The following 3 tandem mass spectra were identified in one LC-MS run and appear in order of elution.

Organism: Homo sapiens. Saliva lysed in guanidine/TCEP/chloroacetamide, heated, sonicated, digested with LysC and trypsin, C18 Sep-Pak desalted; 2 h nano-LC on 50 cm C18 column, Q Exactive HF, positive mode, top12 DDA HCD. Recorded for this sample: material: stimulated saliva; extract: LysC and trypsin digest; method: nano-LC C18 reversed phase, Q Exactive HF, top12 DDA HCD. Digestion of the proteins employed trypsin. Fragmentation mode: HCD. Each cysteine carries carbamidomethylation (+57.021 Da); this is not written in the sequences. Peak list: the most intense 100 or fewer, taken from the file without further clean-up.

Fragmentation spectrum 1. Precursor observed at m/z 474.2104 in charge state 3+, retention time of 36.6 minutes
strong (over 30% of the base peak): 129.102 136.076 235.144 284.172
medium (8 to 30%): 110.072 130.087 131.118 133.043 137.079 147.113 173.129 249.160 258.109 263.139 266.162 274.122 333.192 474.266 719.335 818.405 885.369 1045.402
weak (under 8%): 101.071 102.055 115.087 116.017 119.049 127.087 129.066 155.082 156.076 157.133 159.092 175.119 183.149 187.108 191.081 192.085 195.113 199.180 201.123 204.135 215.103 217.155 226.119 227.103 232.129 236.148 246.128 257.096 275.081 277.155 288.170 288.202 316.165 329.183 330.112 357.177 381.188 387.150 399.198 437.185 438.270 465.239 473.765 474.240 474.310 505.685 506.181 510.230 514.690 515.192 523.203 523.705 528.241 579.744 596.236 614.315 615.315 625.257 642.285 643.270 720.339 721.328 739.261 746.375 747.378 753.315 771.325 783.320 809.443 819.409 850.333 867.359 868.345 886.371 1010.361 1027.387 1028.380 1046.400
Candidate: VYLCNQDEN[Deamidated]HK
Probability correct: 99%
What each peak is: imm(Q) = 101.071 | imm(E) = 102.055 | imm(H) = 110.072 | y1-H2O+ = 129.102 | y1-NH3+ = 130.087 | imm(C(cam)) = 133.043 | imm(Y) = 136.076 | imm(Y) isotope = 137.079 | y1+ = 147.113 | a2+ = 235.144 | a2+ isotope = 236.148 | internal-LC-CO = 246.128 | internal-YL-CO = 249.160 | b2+ = 263.139 | y2-H2O+ = 266.162 | internal-LC = 274.122 | internal-CN = 275.081 | internal-YL = 277.155 | y2+ = 284.172 | y3-H2O+ = 381.188 | y3+ = 399.198 | internal-YLC = 437.185 | y4-H2O+ = 510.230 | y8-NH3++ = 514.690 | y8-NH3++ isotope = 515.192 | y8++ = 523.203 | y8++ isotope = 523.705 | y4+ = 528.241 | y9++ = 579.744 | y5-H2O+ = 625.257 | y5+ = 643.270 | y6-H2O+ = 753.315 | y6+ = 771.325 | y7-H2O+ = 867.359 | y7-NH3+ = 868.345 | y7+ = 885.369 | y7+ isotope = 886.371 | y8-H2O+ = 1027.387 | y8-NH3+ = 1028.380 | y8+ = 1045.402 | y8+ isotope = 1046.400

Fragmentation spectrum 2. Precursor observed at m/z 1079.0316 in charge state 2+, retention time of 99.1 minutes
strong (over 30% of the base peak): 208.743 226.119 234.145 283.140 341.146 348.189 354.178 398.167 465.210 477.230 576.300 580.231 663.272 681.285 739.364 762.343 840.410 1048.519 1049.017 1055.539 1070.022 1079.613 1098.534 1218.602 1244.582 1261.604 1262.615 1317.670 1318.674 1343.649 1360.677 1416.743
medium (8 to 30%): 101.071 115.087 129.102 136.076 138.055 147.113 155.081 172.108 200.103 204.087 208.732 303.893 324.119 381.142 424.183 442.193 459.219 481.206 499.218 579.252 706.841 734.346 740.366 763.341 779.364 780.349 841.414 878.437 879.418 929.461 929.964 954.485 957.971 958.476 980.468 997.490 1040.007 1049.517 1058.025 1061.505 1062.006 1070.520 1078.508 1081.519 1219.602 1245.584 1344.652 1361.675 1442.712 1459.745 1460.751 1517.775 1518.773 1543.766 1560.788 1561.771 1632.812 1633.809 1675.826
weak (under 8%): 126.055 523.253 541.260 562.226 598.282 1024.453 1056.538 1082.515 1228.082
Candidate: QAGPQDTVVYTR[Deamidated]TYVENSK
Probability correct: 99%
What each peak is: a1+ = 101.071 | y1-H2O+ = 129.102 | imm(Y) = 136.076 | y1+ = 147.113 | internal-GP = 155.081 | a2+ = 172.108 | b2+ = 200.103 | internal-PQ = 226.119 | y2+ = 234.145 | internal-GPQ = 283.140 | internal-PQD = 341.146 | y3+ = 348.189 | b4+ = 354.178 | internal-GPQD = 398.167 | internal-PQDT = 442.193 | y4-H2O+ = 459.219 | b5-NH3+ = 465.210 | y4+ = 477.230 | internal-YTR[Deamidated]T = 523.253 | y9-NH3++ = 541.260 | y5+ = 576.300 | b6-H2O+ = 579.252 | b6-NH3+ = 580.231 | b7-NH3+ = 681.285 | y6+ = 739.364 | y6+ isotope = 740.366 | b8-H2O+ = 779.364 | b8-NH3+ = 780.349 | y7+ = 840.410 | y7+ isotope = 841.414 | b9-H2O+ = 878.437 | b9-NH3+ = 879.418 | y8-NH3+ = 980.468 | y8+ = 997.490 | prec-H2O++ = 1070.022 | prec-H2O++ isotope = 1070.520 | y9-NH3+ = 1081.519 | y9-NH3+ isotope = 1082.515 | y9+ = 1098.534 | y10-NH3+ = 1244.582 | y10-NH3+ isotope = 1245.584 | y10+ = 1261.604 | y10+ isotope = 1262.615 | y11-NH3+ = 1343.649 | y11-NH3+ isotope = 1344.652 | y11+ = 1360.677 | y11+ isotope = 1361.675 | y12-NH3+ = 1442.712 | y12+ = 1459.745 | y12+ isotope = 1460.751 | y13-NH3+ = 1543.766 | y13+ = 1560.788 | y14+ = 1675.826

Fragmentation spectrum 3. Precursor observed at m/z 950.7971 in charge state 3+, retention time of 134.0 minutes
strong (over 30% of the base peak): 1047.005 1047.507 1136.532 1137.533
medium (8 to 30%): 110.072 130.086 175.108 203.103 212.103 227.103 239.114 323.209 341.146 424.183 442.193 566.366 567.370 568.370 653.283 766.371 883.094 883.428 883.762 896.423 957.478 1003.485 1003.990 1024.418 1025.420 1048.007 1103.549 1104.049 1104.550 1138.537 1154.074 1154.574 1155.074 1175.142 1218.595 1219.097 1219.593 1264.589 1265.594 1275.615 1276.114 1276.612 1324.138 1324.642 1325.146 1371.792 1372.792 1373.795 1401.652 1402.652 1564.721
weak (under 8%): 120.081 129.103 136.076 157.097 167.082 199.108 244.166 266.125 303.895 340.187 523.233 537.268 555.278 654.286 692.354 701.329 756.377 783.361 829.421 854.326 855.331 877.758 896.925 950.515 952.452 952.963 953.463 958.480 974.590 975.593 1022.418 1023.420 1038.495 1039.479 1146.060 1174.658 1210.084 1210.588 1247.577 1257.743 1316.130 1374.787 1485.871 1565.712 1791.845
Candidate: TTPNETISTLNLYHQPSWIFCNGR selected as M+1
Probability correct: 90%
What each peak is: imm(H) = 110.072 | imm(F) = 120.081 | imm(Y) = 136.076 | a2+ = 175.108 | internal-TP = 199.108 | b2+ = 203.103 | internal-PN = 212.103 | internal-HQ = 266.125 | internal-PNE = 341.146 | internal-TPNE = 442.193 | internal-PNETI = 555.278 | y5+ = 653.283 | y5+ isotope = 654.286 | y11++ = 701.329 | y6+ = 766.371 | y22+++ = 883.094 | y22+++ isotope = 883.428 | y22+++ 2nd isotope = 883.762 | y14++ = 896.423 | y14++ isotope = 896.925 | y7+ = 952.452 | y7+ isotope = 953.463 | y16++ = 1003.485 | y16++ isotope = 1003.990 | y17-NH3++ = 1038.495 | y8+ = 1039.479 | y17++ = 1047.005 | y17++ isotope = 1047.507 | y17++ 2nd isotope = 1048.007 | y18++ = 1103.549 | y18++ isotope = 1104.049 | y18++ 2nd isotope = 1104.550 | y9+ = 1136.532 | y9+ isotope = 1137.533 | y9+ 2nd isotope = 1138.537 | y19++ = 1154.074 | y19++ isotope = 1154.574 | y19++ 2nd isotope = 1155.074 | y20-NH3++ = 1210.084 | y20-NH3++ isotope = 1210.588 | y20++ = 1218.595 | y20++ isotope = 1219.097 | y20++ 2nd isotope = 1219.593 | y10+ = 1264.589 | y10+ isotope = 1265.594 | y21++ = 1275.615 | y21++ isotope = 1276.114 | y21++ 2nd isotope = 1276.612 | y22++ = 1324.138 | y22++ isotope = 1324.642 | y22++ 2nd isotope = 1325.146 | y11+ = 1401.652 | y11+ isotope = 1402.652 | y12+ = 1564.721 | y12+ isotope = 1565.712 | y14+ = 1791.845